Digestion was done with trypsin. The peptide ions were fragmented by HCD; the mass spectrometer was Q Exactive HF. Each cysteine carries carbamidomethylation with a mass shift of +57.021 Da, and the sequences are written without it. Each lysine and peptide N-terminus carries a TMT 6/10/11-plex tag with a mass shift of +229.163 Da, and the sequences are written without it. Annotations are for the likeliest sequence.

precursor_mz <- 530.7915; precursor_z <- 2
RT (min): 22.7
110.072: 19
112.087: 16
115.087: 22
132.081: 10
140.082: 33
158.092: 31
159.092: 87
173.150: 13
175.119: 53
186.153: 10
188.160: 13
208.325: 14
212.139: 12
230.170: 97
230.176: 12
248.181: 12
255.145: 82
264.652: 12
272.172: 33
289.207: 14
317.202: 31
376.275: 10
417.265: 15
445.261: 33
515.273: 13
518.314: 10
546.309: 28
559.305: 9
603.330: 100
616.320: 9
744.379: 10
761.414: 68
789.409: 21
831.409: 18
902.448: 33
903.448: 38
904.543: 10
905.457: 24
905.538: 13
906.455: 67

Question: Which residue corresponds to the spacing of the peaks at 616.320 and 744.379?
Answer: Between the peaks lies a gap of 128.059, matching glutamine (Q), for which the residue mass is 128.059.

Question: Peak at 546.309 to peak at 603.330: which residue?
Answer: The gap amounts to 57.021; the matching residue is glycine (G) at residue mass 57.021.

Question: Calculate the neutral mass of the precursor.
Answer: 1059.568 Da, obtained as 2 × (m/z − 1.00728).

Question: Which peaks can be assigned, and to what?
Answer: y1 at 175.119, y2 at 272.172, y4 at 515.273, y5 at 616.320, y6 at 744.379, b1 at 317.202, b2 at 445.261, b3 at 546.309, b4 at 603.330, b5 at 789.409, y1-NH3 at 158.092, y2-NH3 at 255.145, a1 at 289.207, a2 at 417.265, a3 at 518.314, a5 at 761.414, imm(R-NH3) at 112.087, imm(W) at 159.092, intact tag at 230.170

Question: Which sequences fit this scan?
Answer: SQTGWPR (0.99)

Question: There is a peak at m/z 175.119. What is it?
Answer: The annotation at m/z 175.119 is y1, which stands for the last residue (R), charge 1+.

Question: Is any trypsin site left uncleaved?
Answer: No.